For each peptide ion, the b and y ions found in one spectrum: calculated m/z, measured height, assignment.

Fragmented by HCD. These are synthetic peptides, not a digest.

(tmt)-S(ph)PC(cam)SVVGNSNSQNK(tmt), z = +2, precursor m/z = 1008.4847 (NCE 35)
1. (376.276) 420 = y1
2. (397.169) 999 = b1
3. (490.319) 350 = y2
4. (618.377) 200 = y3
5. (654.252) 50 = b3
6. (705.409) 240 = y4
7. (810.404) 60 = y13++
8. (819.452) 150 = y5
9. (906.484) 220 = y6
10. (939.421) 100 = b6
11. (1020.527) 130 = y7
12. (1077.549) 689 = y8
13. (1176.617) 360 = y9
14. (1275.685) 120 = y10
15. (1362.718) 70 = y11
16. (1619.801) 270 = y13

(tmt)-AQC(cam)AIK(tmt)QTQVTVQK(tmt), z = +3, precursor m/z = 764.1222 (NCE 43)
1. (301.207) 799 = b1
2. (376.276) 999 = y1
3. (429.266) 569 = b2
4. (504.334) 759 = y2
5. (565.841) 360 = b6++
6. (589.297) 579 = b3
7. (603.403) 390 = y3
8. (629.871) 320 = b7++
9. (660.334) 759 = b4
10. (680.395) 220 = b8++
11. (704.450) 509 = y4
12. (744.424) 410 = b9++
13. (759.474) 80 = y9++
14. (773.418) 490 = b5
15. (793.958) 110 = b10++
16. (803.519) 210 = y5
17. (844.482) 110 = b11++
18. (931.577) 120 = y6
19. (995.580) 30 = y13++
20. (1032.625) 110 = y7
21. (1130.676) 70 = b6
22. (1160.684) 80 = y8
23. (1258.734) 30 = b7
24. (1487.840) 30 = b9

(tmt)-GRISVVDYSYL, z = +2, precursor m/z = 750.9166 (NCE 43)
1. (132.102) 30 = y1
2. (287.192) 20 = b1
3. (295.165) 80 = y2
4. (371.742) 60 = b5++
5. (421.276) 70 = b6++
6. (443.293) 110 = b2
7. (478.790) 999 = b7++
8. (560.322) 50 = b8++
9. (603.838) 30 = b9++
10. (643.409) 20 = b4
11. (742.477) 40 = b5
12. (841.546) 20 = b6
13. (956.573) 190 = b7
14. (1119.636) 10 = b8

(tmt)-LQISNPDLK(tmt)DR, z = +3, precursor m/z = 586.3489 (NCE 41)
1. (175.119) 999 = y1
2. (290.146) 70 = y2
3. (324.206) 30 = y3++
4. (343.254) 529 = b1
5. (380.748) 899 = y4++
6. (438.261) 20 = y5++
7. (471.313) 959 = b2
8. (486.787) 180 = y6++
9. (543.809) 40 = y7++
10. (584.397) 290 = b3
11. (643.867) 60 = y9++
12. (647.404) 30 = y3
13. (671.429) 230 = b4
14. (707.896) 100 = y10++
15. (734.450) 20 = b9++
16. (760.488) 170 = y4
17. (785.472) 240 = b5
18. (791.964) 140 = b10++
19. (875.515) 30 = y5
20. (882.525) 10 = b6
21. (972.568) 140 = y6
22. (997.552) 140 = b7
23. (1086.610) 40 = y7
24. (1110.636) 10 = b8
25. (1173.642) 140 = y8
26. (1286.727) 50 = y9
27. (1414.785) 10 = y10

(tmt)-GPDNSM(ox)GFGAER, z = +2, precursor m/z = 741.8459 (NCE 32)
1. (175.119) 473 = y1
2. (287.192) 263 = b1
3. (432.220) 53 = y4
4. (499.271) 999 = b3
5. (613.314) 105 = b4
6. (636.310) 105 = y6
7. (700.346) 105 = b5
8. (904.403) 105 = b7
9. (984.420) 315 = y9
10. (1051.472) 53 = b8
11. (1308.573) 105 = b11

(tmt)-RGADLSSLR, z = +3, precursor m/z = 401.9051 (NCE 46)
1. (175.119) 699 = y1
2. (193.639) 120 = b1++
3. (222.150) 90 = b2++
4. (257.669) 50 = b3++
5. (288.203) 80 = y2
6. (315.182) 999 = b4++
7. (371.724) 50 = b5++
8. (375.235) 140 = y3
9. (386.271) 20 = b1
10. (415.240) 50 = b6++
11. (443.293) 20 = b2
12. (462.267) 260 = y4
13. (514.330) 50 = b3
14. (575.351) 110 = y5
15. (629.357) 130 = b4
16. (690.378) 30 = y6
17. (742.441) 10 = b5
18. (761.415) 10 = y7
19. (818.437) 30 = y8
20. (829.473) 10 = b6

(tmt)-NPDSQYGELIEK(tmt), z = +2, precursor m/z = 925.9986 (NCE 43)
1. (344.213) 999 = b1
2. (376.276) 509 = y1
3. (441.266) 100 = b2
4. (505.318) 300 = y2
5. (556.293) 440 = b3
6. (618.402) 160 = y3
7. (643.325) 110 = b4
8. (731.486) 90 = y4
9. (771.383) 140 = b5
10. (860.529) 20 = y5
11. (917.551) 70 = y6
12. (934.447) 40 = b6
13. (991.468) 40 = b7
14. (1080.614) 40 = y7
15. (1120.511) 90 = b8
16. (1233.595) 20 = b9
17. (1295.704) 10 = y9

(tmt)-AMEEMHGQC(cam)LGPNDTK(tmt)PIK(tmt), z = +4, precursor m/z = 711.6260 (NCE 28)
1. (376.276) 100 = y1
2. (472.339) 50 = y4++
3. (479.720) 270 = b6++
4. (508.231) 190 = b7++
5. (522.863) 719 = y5++
6. (561.290) 70 = b3
7. (572.260) 370 = b8++
8. (580.376) 40 = y6++
9. (586.413) 270 = y3
10. (652.275) 350 = b9++
11. (675.043) 180 = y14+++
12. (685.924) 470 = y8++
13. (690.333) 330 = b4
14. (708.817) 270 = b10++
15. (714.435) 999 = y9++
16. (718.724) 250 = y15+++
17. (737.328) 240 = b11++
18. (753.364) 120 = b16+++
19. (770.977) 370 = y10++
20. (821.373) 380 = b5
21. (850.992) 440 = y11++
22. (900.389) 230 = b14++
23. (915.021) 110 = y12++
24. (943.532) 460 = y13++
25. (958.432) 120 = b6
26. (1143.512) 40 = b8

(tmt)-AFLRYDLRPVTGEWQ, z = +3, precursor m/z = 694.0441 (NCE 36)
1. (147.076) 317 = y1
2. (301.207) 49 = b1
3. (333.156) 122 = y2
4. (359.234) 146 = b4++
5. (440.766) 24 = b5++
6. (448.276) 73 = b2
7. (498.279) 999 = b6++
8. (554.821) 24 = b7++
9. (561.360) 49 = b3
10. (632.872) 97 = b8++
11. (809.967) 73 = b12++
12. (816.389) 49 = y7
13. (874.488) 390 = b13++
14. (967.528) 49 = b14++
15. (995.551) 146 = b6
16. (1085.574) 292 = y9
17. (1363.664) 24 = y11

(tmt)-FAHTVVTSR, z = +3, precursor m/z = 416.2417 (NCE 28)
1. (175.119) 90 = y1
2. (262.151) 50 = y2
3. (293.171) 539 = b3++
4. (331.695) 10 = y6++
5. (343.695) 519 = b4++
6. (363.199) 300 = y3
7. (377.239) 90 = b1
8. (393.229) 70 = b5++
9. (400.225) 30 = y7++
10. (442.763) 20 = b6++
11. (448.276) 699 = b2
12. (462.267) 999 = y4
13. (536.803) 30 = b8++
14. (561.336) 539 = y5
15. (585.335) 210 = b3
16. (662.383) 380 = y6
17. (686.382) 20 = b4

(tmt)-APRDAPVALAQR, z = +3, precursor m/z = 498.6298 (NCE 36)
1. (175.119) 548 = y1
2. (277.684) 193 = b3++
3. (301.207) 204 = b1
4. (303.178) 43 = y2
5. (335.198) 999 = b4++
6. (370.716) 204 = b5++
7. (374.215) 172 = y3
8. (377.732) 129 = y7++
9. (419.243) 75 = b6++
10. (468.777) 226 = b7++
11. (487.299) 226 = y4
12. (504.295) 763 = b8++
13. (558.336) 612 = y5
14. (560.837) 666 = b9++
15. (596.356) 451 = b10++
16. (597.341) 193 = y11++
17. (657.404) 269 = y6
18. (660.385) 236 = b11++
19. (669.388) 741 = b4
20. (740.425) 21 = b5
21. (754.457) 623 = y7
22. (825.494) 365 = y8
23. (936.546) 32 = b7
24. (940.521) 129 = y9
25. (1007.584) 129 = b8
26. (1120.668) 21 = b9
27. (1191.705) 54 = b10

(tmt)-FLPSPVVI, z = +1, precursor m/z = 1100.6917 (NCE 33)
1. (231.170) 80 = y2
2. (377.239) 839 = b1
3. (427.292) 130 = y4
4. (490.323) 999 = b2
5. (514.324) 20 = y5
6. (587.375) 50 = b3
7. (611.376) 90 = y6
8. (674.407) 260 = b4
9. (724.460) 30 = y7
10. (870.529) 80 = b6
11. (969.597) 30 = b7